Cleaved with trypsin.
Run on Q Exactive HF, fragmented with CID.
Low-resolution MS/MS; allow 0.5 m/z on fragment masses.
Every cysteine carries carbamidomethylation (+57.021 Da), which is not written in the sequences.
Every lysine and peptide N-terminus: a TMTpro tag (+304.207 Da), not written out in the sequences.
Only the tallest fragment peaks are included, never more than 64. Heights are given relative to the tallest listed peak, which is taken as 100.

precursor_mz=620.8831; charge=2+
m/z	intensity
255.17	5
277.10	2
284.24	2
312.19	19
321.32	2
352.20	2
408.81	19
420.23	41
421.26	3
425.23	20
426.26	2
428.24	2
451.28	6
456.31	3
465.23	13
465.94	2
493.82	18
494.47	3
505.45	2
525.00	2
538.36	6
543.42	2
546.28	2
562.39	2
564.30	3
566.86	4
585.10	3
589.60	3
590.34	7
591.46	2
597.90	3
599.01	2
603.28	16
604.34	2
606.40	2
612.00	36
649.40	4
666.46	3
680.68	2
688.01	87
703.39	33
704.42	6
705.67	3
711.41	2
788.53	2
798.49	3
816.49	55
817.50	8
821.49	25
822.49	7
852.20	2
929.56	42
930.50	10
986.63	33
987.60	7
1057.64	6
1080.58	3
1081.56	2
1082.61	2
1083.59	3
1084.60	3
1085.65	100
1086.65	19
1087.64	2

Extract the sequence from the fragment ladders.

With m/z 620.8831 and charge 2+, the precursor has a neutral mass of 1239.752 Da.

Reading the y ions from the C-terminus, with water plus a proton (19.018) as the start:
y2 255.17: +236.15 = a mass that would fit H + V
y3 312.19: +57.02 = G
y4 425.23: +113.04 = L/I
y5 538.36: +113.13 = L/I
y ion 821.49: +283.13 = a mass that would fit P + W
From the last y ion to the whole peptide (MH+): 419.27 = D with the terminal +304.21

b series | from N-terminus | start H+ (1.007):
b1 420.23: +419.22 = D with the terminal +304.21
b3 590.34: +170.11 = a mass that would fit A + V, or G + L/I
b4 703.39: +113.05 = L/I
b5 816.49: +113.10 = L/I
b6 929.56: +113.07 = L/I
b7 986.63: +57.07 = G
b8 1085.65: +99.02 = V
Subtracting water and the last b ion from MH+: 137.10 = H

Result: D{170.11}LLLGVH, incomplete where a mass is shown. L is written for L/I.

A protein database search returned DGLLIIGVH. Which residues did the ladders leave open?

170.11 Da is GL, whose residues add up to 170.106.
The peptide's calculated mass is 1239.751 Da.

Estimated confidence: firm, 99%
Fragment matches: 255.17 y2, 312.19 y3, 420.23 b1, 421.26 b1 13C, 425.23 y4, 426.26 y4 13C, 538.36 y5, 562.39 a3, 590.34 b3, 591.46 b3 13C, 612.00 p-H2O++, 703.39 b4, 704.42 b4 13C, 798.49 b5-H2O, 816.49 b5, 817.50 b5 13C, 821.49 y8, 822.49 y8 13C, 929.56 b6, 930.50 b6 13C, 986.63 b7, 987.60 b7 13C, 1057.64 a8, 1085.65 b8, 1086.65 b8 13C